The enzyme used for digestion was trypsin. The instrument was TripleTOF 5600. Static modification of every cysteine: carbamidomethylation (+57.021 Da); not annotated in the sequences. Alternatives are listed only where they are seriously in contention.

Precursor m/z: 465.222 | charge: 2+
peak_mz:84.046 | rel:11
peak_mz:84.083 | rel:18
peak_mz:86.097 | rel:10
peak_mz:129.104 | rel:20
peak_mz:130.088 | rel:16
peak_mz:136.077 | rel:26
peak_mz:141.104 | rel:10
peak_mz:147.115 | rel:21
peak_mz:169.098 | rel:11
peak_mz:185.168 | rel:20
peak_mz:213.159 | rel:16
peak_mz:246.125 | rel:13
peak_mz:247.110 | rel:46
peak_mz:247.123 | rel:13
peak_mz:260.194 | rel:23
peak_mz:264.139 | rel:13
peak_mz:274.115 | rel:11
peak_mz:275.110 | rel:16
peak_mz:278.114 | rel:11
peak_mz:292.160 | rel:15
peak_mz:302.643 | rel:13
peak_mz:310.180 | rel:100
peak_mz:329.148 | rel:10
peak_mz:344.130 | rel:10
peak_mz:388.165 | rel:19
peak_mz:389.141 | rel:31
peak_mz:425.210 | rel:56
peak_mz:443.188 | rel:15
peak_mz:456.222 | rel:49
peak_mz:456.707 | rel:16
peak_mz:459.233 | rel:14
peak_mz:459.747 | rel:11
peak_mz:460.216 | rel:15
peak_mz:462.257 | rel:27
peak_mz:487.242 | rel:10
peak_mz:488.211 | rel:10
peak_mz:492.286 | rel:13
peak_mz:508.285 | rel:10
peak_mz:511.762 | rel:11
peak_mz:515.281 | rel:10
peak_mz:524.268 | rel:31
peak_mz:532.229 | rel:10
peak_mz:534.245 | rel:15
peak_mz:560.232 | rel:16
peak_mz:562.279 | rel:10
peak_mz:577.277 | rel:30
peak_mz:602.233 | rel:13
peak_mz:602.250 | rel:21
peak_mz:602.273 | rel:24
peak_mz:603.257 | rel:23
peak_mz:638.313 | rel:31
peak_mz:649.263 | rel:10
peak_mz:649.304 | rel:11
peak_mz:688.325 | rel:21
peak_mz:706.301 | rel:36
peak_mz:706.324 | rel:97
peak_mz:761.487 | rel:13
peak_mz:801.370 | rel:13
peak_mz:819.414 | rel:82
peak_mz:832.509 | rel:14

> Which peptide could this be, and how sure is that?
QYNVDYK
Reliability: 0.99

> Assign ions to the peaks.
m/z 84.046: Q-NH3 immonium
m/z 129.104: y(1)-H2O
m/z 130.088: y(1)-NH3
m/z 136.077: Y immonium
m/z 147.115: y(1)
m/z 264.139: a(2)
m/z 274.115: b(2)-H2O
m/z 310.180: y(2)
m/z 329.148: int. NVD
m/z 388.165: b(3)-H2O
m/z 389.141: b(3)-NH3
m/z 425.210: y(3)
m/z 456.222: p-H2O(2+)
m/z 456.707: p-NH3(2+)
m/z 487.242: b(4)-H2O
m/z 488.211: b(4)-NH3
m/z 524.268: y(4)
m/z 602.250: b(5)-H2O
m/z 638.313: y(5)
m/z 801.370: y(6)

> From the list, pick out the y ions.
y1, y2, y3, y4, y5 and y6.

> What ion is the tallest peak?
The ion at m/z 310.180 is y(2), corresponding to the last 2 residues (YK), charge 1+.